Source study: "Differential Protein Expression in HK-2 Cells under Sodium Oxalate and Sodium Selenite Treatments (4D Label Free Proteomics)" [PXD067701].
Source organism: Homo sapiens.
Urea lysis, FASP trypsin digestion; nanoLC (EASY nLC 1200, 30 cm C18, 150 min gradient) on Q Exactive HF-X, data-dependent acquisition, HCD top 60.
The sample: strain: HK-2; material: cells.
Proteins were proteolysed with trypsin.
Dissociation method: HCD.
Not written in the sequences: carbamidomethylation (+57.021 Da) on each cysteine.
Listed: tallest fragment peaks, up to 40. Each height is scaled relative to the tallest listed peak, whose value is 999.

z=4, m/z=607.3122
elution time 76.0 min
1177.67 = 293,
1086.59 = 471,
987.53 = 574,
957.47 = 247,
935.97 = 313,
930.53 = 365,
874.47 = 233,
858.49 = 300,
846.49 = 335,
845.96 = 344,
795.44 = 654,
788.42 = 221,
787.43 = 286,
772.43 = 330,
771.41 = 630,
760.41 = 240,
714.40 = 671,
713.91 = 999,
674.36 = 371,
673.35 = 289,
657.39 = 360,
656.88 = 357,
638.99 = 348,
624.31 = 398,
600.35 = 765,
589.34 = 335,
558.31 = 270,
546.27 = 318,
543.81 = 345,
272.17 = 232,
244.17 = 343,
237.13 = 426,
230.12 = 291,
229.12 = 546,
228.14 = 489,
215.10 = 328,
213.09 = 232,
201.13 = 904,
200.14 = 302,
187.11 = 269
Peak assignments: nothing assigned
Best match: unidentified
Neutral mass: 2425.220 Da